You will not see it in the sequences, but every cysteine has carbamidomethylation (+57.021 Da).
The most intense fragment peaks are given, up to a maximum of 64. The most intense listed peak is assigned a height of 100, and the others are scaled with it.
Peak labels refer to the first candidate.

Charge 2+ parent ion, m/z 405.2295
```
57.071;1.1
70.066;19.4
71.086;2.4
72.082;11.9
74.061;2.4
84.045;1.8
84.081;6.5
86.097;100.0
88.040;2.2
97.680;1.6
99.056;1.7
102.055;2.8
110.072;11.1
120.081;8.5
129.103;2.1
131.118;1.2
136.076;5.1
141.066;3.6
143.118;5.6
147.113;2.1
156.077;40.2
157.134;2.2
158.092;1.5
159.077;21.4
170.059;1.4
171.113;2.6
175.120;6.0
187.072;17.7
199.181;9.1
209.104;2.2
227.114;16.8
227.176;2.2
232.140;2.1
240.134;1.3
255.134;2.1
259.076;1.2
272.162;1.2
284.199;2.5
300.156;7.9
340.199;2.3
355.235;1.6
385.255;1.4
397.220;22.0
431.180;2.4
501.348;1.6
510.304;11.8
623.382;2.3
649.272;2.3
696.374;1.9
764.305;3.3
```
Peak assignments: {"y1": 156.077, "y2": 227.114, "y3": 340.199, "y4": 397.220, "y5": 510.304, "b2": 187.072, "b3": 300.156, "y2-H2O": 209.104, "a1": 88.040, "a2": 159.077, "a3": 272.162, "int(IG-CO)": 143.118, "int(IG)": 171.113, "int(LI-CO)": 199.181, "int(LI)": 227.176, "int(LIG)": 284.199, "int(ALIG)": 355.235, "imm L/I": 86.097, "imm H": 110.072}
Proposed peptides:
1. DALIGLAH (0.99)
PTMs: none
Chemical formula: C36H60N10O11
Precursor mass error: +0.2 ppm
Intensity explained: 72%
Bond coverage: 6 of 7
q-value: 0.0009
Precursor neutral mass: 808.444 Da
Stretches of unproven order: D1-A2

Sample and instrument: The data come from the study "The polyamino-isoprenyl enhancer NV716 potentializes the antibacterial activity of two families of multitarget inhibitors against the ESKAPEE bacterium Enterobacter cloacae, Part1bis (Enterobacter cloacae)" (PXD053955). Species of origin: Enterobacter cloacae. Experimental condition: strain: ATCC 23355; material: cell lysate; extract: streptavidin enrichment of click-labelled proteins. The proteins underwent trypsin digestion. The instrument in this experiment was Q Exactive Plus. Note that fragments of known charge are reported as if singly charged.